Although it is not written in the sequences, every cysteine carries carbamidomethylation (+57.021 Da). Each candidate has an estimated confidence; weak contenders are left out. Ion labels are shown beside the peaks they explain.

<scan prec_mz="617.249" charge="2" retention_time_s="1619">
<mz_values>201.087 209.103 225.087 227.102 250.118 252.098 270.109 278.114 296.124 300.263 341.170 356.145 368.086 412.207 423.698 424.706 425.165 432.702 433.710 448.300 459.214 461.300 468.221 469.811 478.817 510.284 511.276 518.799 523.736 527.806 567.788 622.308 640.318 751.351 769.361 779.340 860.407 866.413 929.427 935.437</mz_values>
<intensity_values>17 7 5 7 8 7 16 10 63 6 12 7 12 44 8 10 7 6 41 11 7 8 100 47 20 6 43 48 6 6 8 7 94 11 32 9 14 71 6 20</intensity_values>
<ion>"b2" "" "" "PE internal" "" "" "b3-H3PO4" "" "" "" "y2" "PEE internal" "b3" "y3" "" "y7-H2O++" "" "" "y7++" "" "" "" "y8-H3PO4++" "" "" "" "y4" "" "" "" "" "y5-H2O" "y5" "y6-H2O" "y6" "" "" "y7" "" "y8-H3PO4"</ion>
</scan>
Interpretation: AES[Phospho]PEEVACR[Label:13C(6)] [0.99]
Modifications: phosphorylation on S3 and a heavy SILAC label on R10
Formula: C39[13C]6H75N14O22PS
Calculated monoisotopic mass: 1232.4840 Da
Share of listed intensity explained: 63%
Backbone bonds with an ion: 7 of 9
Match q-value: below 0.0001
Neutral mass: 1232.483 Da
Residues whose order the peaks leave open: A1-E2, C9-R10

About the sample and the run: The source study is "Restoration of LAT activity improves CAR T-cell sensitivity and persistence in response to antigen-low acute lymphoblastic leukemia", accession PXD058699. Organism: Homo sapiens. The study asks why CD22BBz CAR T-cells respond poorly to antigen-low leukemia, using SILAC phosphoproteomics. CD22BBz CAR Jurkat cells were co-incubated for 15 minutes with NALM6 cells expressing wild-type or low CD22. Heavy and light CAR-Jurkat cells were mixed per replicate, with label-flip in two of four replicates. Experimental condition: strain: Jurkat (CD22BBz CAR clone) co-incubated with NALM6; material: cells; time: 15 min co-incubation; extract: phosphopeptides (TiO2 and Fe-NTA enrichment); fraction: high pH fraction 5. The proteins underwent trypsin digestion. Which instrument and fragmentation? Q Exactive HF-X and HCD.